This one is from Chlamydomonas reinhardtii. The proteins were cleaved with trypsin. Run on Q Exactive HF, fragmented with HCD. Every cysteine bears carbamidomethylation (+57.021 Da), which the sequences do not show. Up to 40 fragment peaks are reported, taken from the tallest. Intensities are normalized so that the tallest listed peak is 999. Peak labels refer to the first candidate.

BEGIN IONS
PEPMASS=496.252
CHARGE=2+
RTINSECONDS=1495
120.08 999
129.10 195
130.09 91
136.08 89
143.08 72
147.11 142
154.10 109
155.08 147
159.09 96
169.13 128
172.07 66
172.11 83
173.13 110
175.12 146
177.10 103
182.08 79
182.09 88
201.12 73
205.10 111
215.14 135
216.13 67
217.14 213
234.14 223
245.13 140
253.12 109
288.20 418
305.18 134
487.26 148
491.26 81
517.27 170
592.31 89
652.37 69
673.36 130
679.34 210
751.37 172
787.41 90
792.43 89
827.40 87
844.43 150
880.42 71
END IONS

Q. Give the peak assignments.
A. immonium F at 120.08, y2 at 288.20, y4 at 517.27, y8 at 844.43, y1 at 175.12, y6 at 673.36, b2 at 205.10, a2 at 177.10, y7 at 787.41, y8-NH3 at 827.40, internal-GN at 172.07

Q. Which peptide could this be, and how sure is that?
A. {"FGNGVNDLR": "99%"}
Probable co-eluting peptide: QALSTWASK/2 at m/z 496.27, with y1 at 147.11, y2 at 234.14, y3 at 305.18, y4 at 491.26, y5 at 592.31, y6 at 679.34, y7 at 792.43